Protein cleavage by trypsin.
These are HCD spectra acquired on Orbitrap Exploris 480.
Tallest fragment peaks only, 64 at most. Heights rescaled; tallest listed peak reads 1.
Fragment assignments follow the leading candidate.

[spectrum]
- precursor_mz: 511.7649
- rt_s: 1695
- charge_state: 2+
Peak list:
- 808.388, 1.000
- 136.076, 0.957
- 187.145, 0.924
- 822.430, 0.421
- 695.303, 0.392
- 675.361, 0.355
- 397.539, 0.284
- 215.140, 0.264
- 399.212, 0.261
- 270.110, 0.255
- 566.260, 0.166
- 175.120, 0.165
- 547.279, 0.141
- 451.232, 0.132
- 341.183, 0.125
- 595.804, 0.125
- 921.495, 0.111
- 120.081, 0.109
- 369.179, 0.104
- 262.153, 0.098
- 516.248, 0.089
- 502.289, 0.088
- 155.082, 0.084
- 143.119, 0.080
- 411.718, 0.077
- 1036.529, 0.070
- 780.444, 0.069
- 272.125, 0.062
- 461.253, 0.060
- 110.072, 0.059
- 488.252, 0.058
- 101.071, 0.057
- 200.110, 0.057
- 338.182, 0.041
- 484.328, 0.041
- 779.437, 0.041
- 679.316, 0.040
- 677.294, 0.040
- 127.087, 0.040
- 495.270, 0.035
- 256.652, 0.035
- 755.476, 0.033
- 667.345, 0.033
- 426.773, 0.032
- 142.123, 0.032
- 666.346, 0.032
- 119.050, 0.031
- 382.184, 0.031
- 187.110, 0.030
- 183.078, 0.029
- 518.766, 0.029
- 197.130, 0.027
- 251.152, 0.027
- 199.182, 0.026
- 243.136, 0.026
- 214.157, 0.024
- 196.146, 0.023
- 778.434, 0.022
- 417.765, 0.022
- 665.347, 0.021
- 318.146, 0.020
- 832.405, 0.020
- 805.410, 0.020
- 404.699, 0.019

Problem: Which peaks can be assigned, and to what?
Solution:
Imm-F	120.081
y1	175.120
a2	187.145
b2-H2O	197.130
b2	215.140
y6 2+	404.699
y3	451.232
y4	566.260
y5-H2O	677.294
y5	695.303
y6	808.388

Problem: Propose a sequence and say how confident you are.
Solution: TIIEDFER (almost certain)

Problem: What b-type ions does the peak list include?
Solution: b2.